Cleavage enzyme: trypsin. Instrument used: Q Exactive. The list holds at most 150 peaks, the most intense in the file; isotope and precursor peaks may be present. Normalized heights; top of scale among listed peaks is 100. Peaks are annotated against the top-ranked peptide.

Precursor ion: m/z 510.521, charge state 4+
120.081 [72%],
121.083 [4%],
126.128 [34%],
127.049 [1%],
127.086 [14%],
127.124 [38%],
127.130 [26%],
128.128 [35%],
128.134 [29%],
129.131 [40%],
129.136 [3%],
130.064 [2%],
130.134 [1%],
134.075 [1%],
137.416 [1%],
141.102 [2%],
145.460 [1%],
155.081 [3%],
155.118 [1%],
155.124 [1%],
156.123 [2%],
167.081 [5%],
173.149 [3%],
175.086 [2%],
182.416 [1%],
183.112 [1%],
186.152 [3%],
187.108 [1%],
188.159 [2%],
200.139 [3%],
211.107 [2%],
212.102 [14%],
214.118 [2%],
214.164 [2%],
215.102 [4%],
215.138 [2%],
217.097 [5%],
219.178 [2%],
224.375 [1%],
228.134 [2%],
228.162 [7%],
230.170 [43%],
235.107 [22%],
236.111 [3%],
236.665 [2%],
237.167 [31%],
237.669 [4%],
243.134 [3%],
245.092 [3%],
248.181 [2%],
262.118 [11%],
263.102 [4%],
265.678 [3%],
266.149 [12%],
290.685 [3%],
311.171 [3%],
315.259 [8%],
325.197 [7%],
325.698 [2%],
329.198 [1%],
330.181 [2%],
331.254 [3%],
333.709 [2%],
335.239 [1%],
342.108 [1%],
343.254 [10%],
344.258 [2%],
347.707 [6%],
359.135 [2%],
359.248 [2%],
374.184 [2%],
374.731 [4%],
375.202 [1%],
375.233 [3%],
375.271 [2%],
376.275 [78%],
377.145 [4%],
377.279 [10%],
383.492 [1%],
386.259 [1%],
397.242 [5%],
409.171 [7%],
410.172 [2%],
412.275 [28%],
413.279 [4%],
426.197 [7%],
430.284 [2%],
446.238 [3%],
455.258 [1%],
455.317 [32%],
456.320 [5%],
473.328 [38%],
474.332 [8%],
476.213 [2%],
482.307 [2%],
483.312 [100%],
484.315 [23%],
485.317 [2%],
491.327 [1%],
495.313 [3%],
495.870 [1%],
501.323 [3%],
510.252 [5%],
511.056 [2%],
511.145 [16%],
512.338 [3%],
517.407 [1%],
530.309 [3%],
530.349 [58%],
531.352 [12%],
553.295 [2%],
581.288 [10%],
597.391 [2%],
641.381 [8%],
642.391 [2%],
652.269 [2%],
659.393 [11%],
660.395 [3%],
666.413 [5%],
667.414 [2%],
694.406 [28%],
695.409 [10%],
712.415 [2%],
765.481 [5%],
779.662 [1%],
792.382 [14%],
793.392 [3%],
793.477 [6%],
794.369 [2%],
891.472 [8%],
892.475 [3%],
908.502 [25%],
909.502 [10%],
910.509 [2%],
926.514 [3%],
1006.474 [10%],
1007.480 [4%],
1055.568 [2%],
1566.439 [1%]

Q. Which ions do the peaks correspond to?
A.
imm(F)	120.08
imm(F) M+1	121.08
reporter	126.13
int GP-CO	127.09
reporter	127.12
reporter	127.13
reporter	128.13
reporter	128.13
reporter	129.13
reporter	129.14
reporter	130.13
int GP	155.08
int VD-CO	187.11
int NL-CO	200.14
int PN	212.10
int NV	214.12
int VD	215.10
int LE-CO	215.14
int NL	228.13
tag ion	230.17
int DF-CO	235.11
int DF-CO M+1	236.11
y2 2+	237.17
y2 2+ M+1	237.67
int LE	243.13
int FN	262.12
int DF	263.10
y3 2+	265.68
int PNV	311.17
a1	315.26
b1	343.25
b1 M+1	344.26
y1-NH3	359.25
int FNL	375.20
y1	376.28
int DFN	377.15
y1 M+1	377.28
b2-H3PO4	412.28
b2-H3PO4 M+1	413.28
int PNVD	426.20
y2-H2O	455.32
y2-H2O M+1	456.32
y2	473.33
y2 M+1	474.33
int NVDF	476.21
b3-H3PO4	483.31
b3-H3PO4 M+1	484.32
b3-H3PO4 M+2	485.32
y3-H2O	512.34
y3	530.35
y3 M+1	531.35
a3	553.30
b3	581.29
y4-H2O	641.38
y4	659.39
y4 M+1	660.40
b5-H3PO4	694.41
b5-H3PO4 M+1	695.41
b5	792.38
b5 M+1	793.39
b6-H3PO4	793.48
b7-H3PO4	908.50
b7-H3PO4 M+1	909.50
b7-H3PO4 M+2	910.51
b7	1006.47
b7 M+1	1007.48
b8-H3PO4	1055.57

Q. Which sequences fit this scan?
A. [TMT6plex]-IS[Phospho]APNVDFNLEGPK[TMT6plex] [secure, 99%]

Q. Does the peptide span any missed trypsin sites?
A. Count: 0.